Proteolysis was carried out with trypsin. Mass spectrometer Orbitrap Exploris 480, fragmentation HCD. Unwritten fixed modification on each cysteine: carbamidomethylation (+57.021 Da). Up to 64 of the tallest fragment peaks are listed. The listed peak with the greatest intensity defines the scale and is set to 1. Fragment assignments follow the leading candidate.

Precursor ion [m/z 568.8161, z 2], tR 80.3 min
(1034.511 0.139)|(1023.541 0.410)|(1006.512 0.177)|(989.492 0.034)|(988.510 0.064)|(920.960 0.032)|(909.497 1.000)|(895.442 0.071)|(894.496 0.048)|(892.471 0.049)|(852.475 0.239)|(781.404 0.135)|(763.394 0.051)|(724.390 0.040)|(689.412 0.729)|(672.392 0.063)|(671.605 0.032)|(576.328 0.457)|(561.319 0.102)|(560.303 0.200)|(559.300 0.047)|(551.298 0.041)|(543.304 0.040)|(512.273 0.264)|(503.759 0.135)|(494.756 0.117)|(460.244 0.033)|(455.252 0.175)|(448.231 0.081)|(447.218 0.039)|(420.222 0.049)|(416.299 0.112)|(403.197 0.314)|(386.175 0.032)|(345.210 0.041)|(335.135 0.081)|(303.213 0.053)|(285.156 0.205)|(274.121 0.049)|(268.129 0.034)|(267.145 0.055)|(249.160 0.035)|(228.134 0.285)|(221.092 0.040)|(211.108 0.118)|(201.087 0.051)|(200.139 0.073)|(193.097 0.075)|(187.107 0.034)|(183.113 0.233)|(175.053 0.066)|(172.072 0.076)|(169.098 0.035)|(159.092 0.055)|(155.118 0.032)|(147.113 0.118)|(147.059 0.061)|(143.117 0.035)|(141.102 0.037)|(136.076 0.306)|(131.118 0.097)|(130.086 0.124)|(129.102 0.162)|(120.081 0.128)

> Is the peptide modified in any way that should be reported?
No, none.

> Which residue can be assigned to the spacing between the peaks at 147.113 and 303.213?
The residue matching the gap of 156.100 is arginine (R), residue mass 156.101.

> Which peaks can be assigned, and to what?
y1 147.113; y2 303.213; y3 416.299; y4 576.328; y5 689.412; y5(2+) 345.210; y6 852.475; y7 909.497; y7(2+) 455.252; y8 1023.541; y8(2+) 512.273; b2 228.134; b3 285.156; y1-18 129.102; y1-17 130.086; y4-17 559.300; y5-17 672.392; y7-17 892.471; y8-17 1006.512; y8-17(2+) 503.759; b2-17 211.108; b3-18 267.145; b3-17 268.129; a2 200.139; prec-17(2+) 560.303; internal-NG 172.072; internal-GY-28 193.097; internal-GY 221.092; internal-LC 274.121; internal-NGY 335.135; internal-LCLR 543.304; Imm-Y 136.076

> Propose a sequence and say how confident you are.
LNGYLCLRK
Confidence in the match: 0.99

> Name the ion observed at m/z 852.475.
For m/z 852.475, the assignment is y6: the last 6 residues (YLCLRK), charge 1+.